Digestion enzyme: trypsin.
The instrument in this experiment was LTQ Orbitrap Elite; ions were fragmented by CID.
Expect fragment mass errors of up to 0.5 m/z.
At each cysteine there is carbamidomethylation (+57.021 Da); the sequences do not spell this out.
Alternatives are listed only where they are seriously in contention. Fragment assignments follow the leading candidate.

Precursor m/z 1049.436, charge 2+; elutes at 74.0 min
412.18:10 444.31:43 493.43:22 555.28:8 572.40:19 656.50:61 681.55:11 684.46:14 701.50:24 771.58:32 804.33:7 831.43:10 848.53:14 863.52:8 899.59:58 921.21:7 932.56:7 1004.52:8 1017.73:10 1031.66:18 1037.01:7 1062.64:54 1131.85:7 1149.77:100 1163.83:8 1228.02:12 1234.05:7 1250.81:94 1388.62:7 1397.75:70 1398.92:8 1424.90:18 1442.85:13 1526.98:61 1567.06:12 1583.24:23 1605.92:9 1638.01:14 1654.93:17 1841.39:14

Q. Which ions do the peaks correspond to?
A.
  493.43 y5
  656.50 y6
  771.58 y7
  899.59 y8
  1062.64 y9
  1149.77 y10
  1250.81 y11
  1397.75 y12
  1526.98 y13
  1654.93 y14
  921.21 y15²⁺
  444.31 b3
  572.40 b4
  701.50 b5
  848.53 b6
  1442.85 b11
  1605.92 b12
  1131.85 y10-H2O
  555.28 b4-NH3
  684.46 b5-NH3
  831.43 b6-NH3
  932.56 b7-NH3
  1398.92 y12 M+1

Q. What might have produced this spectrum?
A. CPWQEFTSYQDYSSGSR (very high, 99%)